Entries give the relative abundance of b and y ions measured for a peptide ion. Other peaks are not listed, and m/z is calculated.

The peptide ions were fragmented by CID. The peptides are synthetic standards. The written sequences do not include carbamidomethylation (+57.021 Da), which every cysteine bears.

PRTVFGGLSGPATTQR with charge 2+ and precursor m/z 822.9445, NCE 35
m/z 254.161, intensità 0.15 b2;
m/z 303.178, intensità 0.09 y2;
m/z 355.209, intensità 0.21 b3;
m/z 404.225, intensità 0.15 y3;
m/z 409.212, intensità 0.09 y8++;
m/z 454.277, intensità 0.12 b4;
m/z 458.256, intensità 0.09 b9++;
m/z 486.767, intensità 0.09 b10++;
m/z 494.265, intensità 0.09 y10++;
m/z 505.273, intensità 0.15 y4;
m/z 522.775, intensità 0.06 y11++;
m/z 535.293, intensità 0.06 b11++;
m/z 570.812, intensità 0.12 b12++;
m/z 576.310, intensità 0.09 y5;
m/z 596.309, intensità 0.18 y12++;
m/z 601.346, intensità 0.27 b5;
m/z 621.336, intensità 0.15 b13++;
m/z 658.367, intensità 0.27 b6;
m/z 671.859, intensità 0.09 b14++;
m/z 673.363, intensità 0.33 y6;
m/z 696.367, intensità 0.15 y14++;
m/z 715.389, intensità 0.24 b7;
m/z 730.384, intensità 0.82 y7;
m/z 735.889, intensità 0.18 b15++;
m/z 774.418, intensità 0.45 y15++;
m/z 817.416, intensità 0.30 y8;
m/z 828.473, intensità 0.21 b8;
m/z 915.505, intensità 0.24 b9;
m/z 930.500, intensità 0.24 y9;
m/z 972.526, intensità 0.42 b10;
m/z 987.522, intensità 0.39 y10;
m/z 1044.543, intensità 0.91 y11;
m/z 1140.616, intensità 0.36 b12;
m/z 1191.612, intensità 0.94 y12;
m/z 1241.664, intensità 0.21 b13;
m/z 1290.680, intensità 0.36 y13;
m/z 1342.711, intensità 0.21 b14;
m/z 1391.728, intensità 1.00 y14;
m/z 1470.770, intensità 0.52 b15

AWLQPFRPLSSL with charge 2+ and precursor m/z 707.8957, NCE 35
m/z 258.124, intensità 0.19 b2;
m/z 306.166, intensità 0.01 y3;
m/z 371.208, intensità 0.14 b3;
m/z 419.250, intensità 0.02 y4;
m/z 458.766, intensità 0.03 y8++;
m/z 498.774, intensità 0.02 b8++;
m/z 499.266, intensità 0.13 b4;
m/z 516.303, intensità 0.19 y5;
m/z 522.795, intensità 0.03 y9++;
m/z 555.316, intensità 0.01 b9++;
m/z 579.338, intensità 0.09 y10++;
m/z 596.319, intensità 0.01 b5;
m/z 598.832, intensità 0.06 b10++;
m/z 642.348, intensità 0.11 b11++;
m/z 672.404, intensità 0.12 y6;
m/z 743.388, intensità 0.06 b6;
m/z 819.472, intensità 0.03 y7;
m/z 899.489, intensità 0.20 b7;
m/z 916.525, intensità 1.00 y8;
m/z 1044.584, intensità 0.15 y9;
m/z 1109.625, intensità 0.05 b9;
m/z 1157.668, intensità 0.07 y10;
m/z 1196.657, intensità 0.03 b10

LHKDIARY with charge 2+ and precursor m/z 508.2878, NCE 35
m/z 182.081, intensità 0.03 y1;
m/z 251.150, intensità 0.75 b2;
m/z 338.182, intensità 0.02 y2;
m/z 339.700, intensità 0.02 b6++;
m/z 379.245, intensità 0.08 b3;
m/z 383.216, intensità 0.03 y6++;
m/z 409.219, intensità 0.08 y3;
m/z 417.751, intensità 0.22 b7++;
m/z 451.746, intensità 0.61 y7++;
m/z 494.272, intensità 0.09 b4;
m/z 522.303, intensità 0.16 y4;
m/z 607.356, intensità 0.04 b5;
m/z 637.330, intensità 0.42 y5;
m/z 678.393, intensità 0.01 b6;
m/z 765.425, intensità 1.00 y6;
m/z 834.494, intensità 0.02 b7